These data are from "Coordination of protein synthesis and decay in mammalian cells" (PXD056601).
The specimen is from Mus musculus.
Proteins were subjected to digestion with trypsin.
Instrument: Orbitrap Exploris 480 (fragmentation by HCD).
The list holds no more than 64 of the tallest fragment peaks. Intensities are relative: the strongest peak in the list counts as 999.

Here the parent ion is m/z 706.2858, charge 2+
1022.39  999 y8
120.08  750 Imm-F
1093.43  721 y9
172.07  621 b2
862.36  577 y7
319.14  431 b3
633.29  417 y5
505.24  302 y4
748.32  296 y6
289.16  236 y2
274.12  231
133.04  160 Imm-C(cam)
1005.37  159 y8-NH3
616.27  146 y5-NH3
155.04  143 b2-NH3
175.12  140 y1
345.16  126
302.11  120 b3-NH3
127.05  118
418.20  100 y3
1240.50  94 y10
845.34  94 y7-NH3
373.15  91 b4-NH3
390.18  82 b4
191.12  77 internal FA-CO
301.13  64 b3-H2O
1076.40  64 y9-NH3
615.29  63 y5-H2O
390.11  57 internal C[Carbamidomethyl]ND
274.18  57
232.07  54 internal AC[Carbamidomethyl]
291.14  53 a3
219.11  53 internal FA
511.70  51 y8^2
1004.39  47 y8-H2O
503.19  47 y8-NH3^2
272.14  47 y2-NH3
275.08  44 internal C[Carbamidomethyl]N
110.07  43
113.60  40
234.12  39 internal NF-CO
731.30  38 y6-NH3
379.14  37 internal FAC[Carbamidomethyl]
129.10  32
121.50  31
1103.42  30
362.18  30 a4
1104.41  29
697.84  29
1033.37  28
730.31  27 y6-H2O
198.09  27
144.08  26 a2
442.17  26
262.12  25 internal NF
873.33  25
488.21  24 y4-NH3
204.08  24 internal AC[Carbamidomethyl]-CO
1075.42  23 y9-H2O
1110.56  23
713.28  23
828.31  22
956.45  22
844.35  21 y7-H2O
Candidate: GNFAC[Carbamidomethyl]NDQSENR
Certainty: very strong, 99%
Other possibilities: none close
Modifications: carbamidomethylation on C5
Theoretical neutral mass: 1410.5582 Da
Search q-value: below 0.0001
From protein: MKIAA3013 protein (Scaf11, Q6ZPE9)
Neutral mass: 1410.557 Da
Residues whose order the peaks leave open: G1-N2